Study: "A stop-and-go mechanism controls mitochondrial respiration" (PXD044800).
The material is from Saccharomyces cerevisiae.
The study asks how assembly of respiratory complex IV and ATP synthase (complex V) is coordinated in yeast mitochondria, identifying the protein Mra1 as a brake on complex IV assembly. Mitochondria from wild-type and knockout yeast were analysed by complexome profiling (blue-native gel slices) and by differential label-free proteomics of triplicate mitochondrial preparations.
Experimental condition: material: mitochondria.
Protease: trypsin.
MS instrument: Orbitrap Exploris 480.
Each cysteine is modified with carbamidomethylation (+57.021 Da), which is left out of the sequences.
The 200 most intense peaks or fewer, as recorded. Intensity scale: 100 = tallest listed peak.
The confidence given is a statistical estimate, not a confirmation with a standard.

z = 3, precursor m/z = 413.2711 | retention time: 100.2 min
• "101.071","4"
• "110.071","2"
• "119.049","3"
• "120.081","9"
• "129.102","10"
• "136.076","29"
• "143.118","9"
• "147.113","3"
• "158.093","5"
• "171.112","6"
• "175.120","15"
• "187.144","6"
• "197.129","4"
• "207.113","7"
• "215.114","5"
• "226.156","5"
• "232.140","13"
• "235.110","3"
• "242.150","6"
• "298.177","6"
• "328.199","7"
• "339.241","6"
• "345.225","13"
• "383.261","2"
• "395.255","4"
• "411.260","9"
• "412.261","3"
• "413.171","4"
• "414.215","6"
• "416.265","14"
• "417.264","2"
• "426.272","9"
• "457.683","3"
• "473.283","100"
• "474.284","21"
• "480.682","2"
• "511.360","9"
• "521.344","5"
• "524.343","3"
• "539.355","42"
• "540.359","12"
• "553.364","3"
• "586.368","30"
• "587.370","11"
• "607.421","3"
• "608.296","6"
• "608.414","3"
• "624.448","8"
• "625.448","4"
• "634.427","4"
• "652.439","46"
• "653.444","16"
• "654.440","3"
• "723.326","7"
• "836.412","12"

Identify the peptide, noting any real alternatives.
KPTVLIIGALGR (prob. 0.99)

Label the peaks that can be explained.
mz,ion
143.118,int IG-CO
158.093,y1-NH3
171.112,int IG
175.120,y1
215.114,y2-NH3
226.156,b2
232.140,y2
242.150,int IGA
298.177,int PTV
328.199,y3-NH3
345.225,y3
383.261,b7(2+)
411.260,int PTVL
412.261,int PTVL+i
416.265,y4
417.264,y4+i
426.272,b4
473.283,y5
474.284,y5+i
511.360,a5
521.344,b5-H2O
524.343,int PTVLI
539.355,b5
540.359,b5+i
586.368,y6
587.370,y6+i
624.448,a6
625.448,a6+i
634.427,b6-H2O
652.439,b6
653.444,b6+i

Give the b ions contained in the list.
b2, b4, b5, b6 and b7.

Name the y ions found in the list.
y1, y2, y3, y4, y5 and y6.

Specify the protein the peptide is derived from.
Saccharopine dehydrogenase [NAD(+), L-lysine-forming] (LYS1, P38998), residues 193 to 204.

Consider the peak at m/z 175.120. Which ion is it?
m/z: 175.120 | Ion: y1 | Description: the last residue (R), charge 1+